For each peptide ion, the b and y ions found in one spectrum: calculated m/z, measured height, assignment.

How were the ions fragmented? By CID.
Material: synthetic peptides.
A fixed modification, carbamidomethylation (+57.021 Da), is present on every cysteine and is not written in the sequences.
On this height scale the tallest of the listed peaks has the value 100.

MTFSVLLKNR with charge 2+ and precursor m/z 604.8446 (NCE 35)
175.119 9 y1
233.095 12 b2
289.162 19 y2
322.216 7 y5++
371.750 6 y6++
380.164 8 b3
415.266 9 y7++
417.257 47 y3
467.196 11 b4
488.801 93 y8++
517.789 16 b9++
530.341 76 y4
539.324 41 y9++
566.264 23 b5
643.425 100 y5
679.348 14 b6
742.493 29 y6
792.432 17 b7
829.525 40 y7
920.527 5 b8
976.594 34 y8
1034.570 7 b9
1077.641 7 y9

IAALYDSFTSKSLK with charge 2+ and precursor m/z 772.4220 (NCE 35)
256.166 20 b3
260.197 2 y2
347.229 12 y3
369.250 8 b4
449.256 2 y8++
475.324 4 y4
506.769 2 y9++
532.313 7 b5
562.356 13 y5
588.301 19 y10++
599.311 1 b11++
642.827 1 b12++
644.843 39 y11++
647.340 16 b6
663.404 20 y6
680.361 95 y12++
699.369 1 b13++
715.880 46 y13++
734.372 3 b7
810.472 18 y7
881.440 3 b8
897.504 64 y8
982.488 2 b9
1012.531 83 y9
1069.520 2 b10
1175.594 100 y10
1197.615 4 b11
1284.647 7 b12
1288.678 14 y11
1359.715 11 y12
1397.731 9 b13
1430.753 1 y13

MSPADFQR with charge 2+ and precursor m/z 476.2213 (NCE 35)
175.119 1 y1
219.080 6 b2
283.140 1 y4++
303.178 1 y2
316.133 1 b3
318.659 1 y5++
367.185 100 y6++
387.170 1 b4
410.701 3 y7++
450.246 2 y3
502.197 1 b5
565.273 2 y4
636.310 1 y5
649.265 1 b6
733.363 21 y6
777.324 1 b7
820.395 3 y7

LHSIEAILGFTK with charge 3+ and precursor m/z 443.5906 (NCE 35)
147.113 1 y1
198.118 1 y3++
226.137 1 b4++
226.629 1 y4++
248.160 1 y2
251.150 1 b2
283.171 29 y5++
290.658 3 b5++
326.177 6 b6++
338.182 1 b3
339.713 8 y6++
375.231 5 y7++
382.719 77 b7++
395.229 7 y3
439.261 1 b8++
439.753 1 y8++
452.250 100 y4
467.771 6 b9++
496.295 1 y9++
539.811 1 y10++
541.306 2 b10++
565.334 56 y5
580.309 5 b5
591.830 2 b11++
608.340 1 y11++
651.346 27 b6
678.419 4 y6
749.456 2 y7
764.430 50 b7
877.514 1 b8
878.498 1 y8
934.536 1 b9
1081.604 1 b10

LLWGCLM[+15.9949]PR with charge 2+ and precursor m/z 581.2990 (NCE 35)
175.119 1 y1
227.175 5 b2
272.172 11 y2
346.665 1 y5++
375.175 1 y6++
413.255 5 b3
419.207 7 y3
468.215 100 y7++
470.276 7 b4
524.757 6 y8++
532.291 6 y4
630.307 3 b5
692.322 8 y5
743.391 5 b6
749.343 23 y6
890.426 12 b7
935.423 28 y7
987.479 1 b8
1048.507 1 y8

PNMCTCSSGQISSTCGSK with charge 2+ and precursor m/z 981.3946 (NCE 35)
291.166 2 y3
343.143 7 b3
451.197 12 y4
484.229 1 y9++
503.174 9 b4
552.245 14 y5
556.256 1 y11++
604.222 7 b5
639.277 36 y6
726.309 100 y7
764.252 8 b6
810.327 4 y15++
839.393 46 y8
851.284 5 b7
875.847 9 y16++
932.868 9 y17++
938.316 14 b8
967.451 11 y9
995.338 1 b9
1024.473 41 y10
1111.505 31 y11
1123.396 21 b10
1198.537 50 y12
1236.481 28 b11
1323.513 9 b12
1358.568 42 y13
1410.545 3 b13
1459.615 34 y14
1511.592 2 b14
1619.646 23 y15
1671.623 4 b15
1728.644 1 b16
1750.686 6 y16
1815.677 3 b17
1864.729 1 y17

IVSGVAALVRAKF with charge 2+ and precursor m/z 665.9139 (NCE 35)
213.160 5 b2
294.181 4 y2
300.192 4 b3
357.213 15 b4
365.218 7 y3
367.240 28 y6++
402.758 1 y7++
438.277 20 y8++
456.282 20 b5
487.811 3 y9++
516.322 9 y10++
519.327 7 b11++
521.319 31 y4
527.319 12 b6
559.838 85 y11++
583.374 64 b12++
598.356 19 b7
609.372 25 y12++
620.388 39 y5
711.440 25 b8
733.472 41 y6
804.509 55 y7
810.508 10 b9
875.546 100 y8
966.609 23 b10
974.615 8 y9
1031.636 9 y10
1037.647 24 b11
1118.668 47 y11
1165.742 4 b12
1217.736 1 y12

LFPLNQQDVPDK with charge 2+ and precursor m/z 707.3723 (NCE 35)
261.160 2 b2
262.140 1 y2
351.177 1 y6++
358.213 1 b3
359.193 10 y3
415.206 1 y7++
458.261 3 y4
471.297 1 b4
472.228 1 y8++
528.770 1 y9++
573.288 1 y5
577.296 100 y10++
585.340 1 b5
650.830 1 y11++
701.346 1 y6
713.398 1 b6
829.405 1 y7
841.457 1 b7
943.448 3 y8
956.484 2 b8
1055.552 11 b9
1056.532 5 y9
1152.605 1 b10
1153.585 11 y10
1267.632 1 b11

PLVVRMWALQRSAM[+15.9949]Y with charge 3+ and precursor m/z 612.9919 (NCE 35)
182.081 4 y1
211.144 4 b2
283.195 1 b5++
310.213 3 b3
322.147 1 y5++
329.117 3 y2
348.715 1 b6++
386.176 2 y6++
400.154 1 y3
409.281 2 b4
441.755 3 b7++
477.273 6 b8++
478.237 4 y8++
487.186 2 y4
533.815 6 b9++
565.382 3 b5
571.277 2 y9++
597.844 10 b10++
636.797 2 y10++
643.287 4 y5
675.895 4 b11++
696.423 5 b6
714.847 4 y11++
719.411 6 b12++
754.930 14 b13++
764.382 22 y12++
771.345 10 y6
813.916 100 y13++
828.447 43 b14++
870.458 22 y14++
882.502 2 b7
884.429 5 y7
953.539 4 b8
955.467 3 y8
1066.623 1 b9
1141.546 1 y9
1194.682 1 b10
1272.586 1 y10
1428.688 1 y11

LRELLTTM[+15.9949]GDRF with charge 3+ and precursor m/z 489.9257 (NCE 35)
166.086 7 y1
200.121 1 b3++
219.111 1 y3++
247.622 1 y4++
256.663 1 b4++
270.192 4 b2
313.205 9 b5++
321.139 41 y5++
322.187 20 y2
363.729 15 b6++
371.663 77 y6++
399.235 6 b3
414.253 28 b7++
422.187 46 y7++
437.214 11 y3
494.236 73 y4
512.319 17 b4
516.281 5 b9++
535.271 1 y9++
573.795 6 b10++
599.792 1 y10++
625.403 37 b5
641.271 100 y5
651.845 25 b11++
677.843 2 y11++
726.451 31 b6
742.319 18 y6
827.499 11 b7
843.367 8 y7
956.451 1 y8

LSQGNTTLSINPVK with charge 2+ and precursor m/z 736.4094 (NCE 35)
246.181 1 y2
329.182 4 b3
343.234 43 y3
386.203 3 b4
457.277 63 y4
500.246 6 b5
570.361 24 y5
572.322 1 y11++
601.294 8 b6
636.351 97 y12++
657.393 100 y6
679.867 29 y13++
702.342 8 b7
770.477 48 y7
815.426 24 b8
871.525 57 y8
902.458 7 b9
972.572 35 y9
1015.542 20 b10
1086.615 17 y10
1129.585 33 b11
1143.637 66 y11
1226.638 1 b12
1271.695 5 y12
1325.706 9 b13
1358.727 1 y13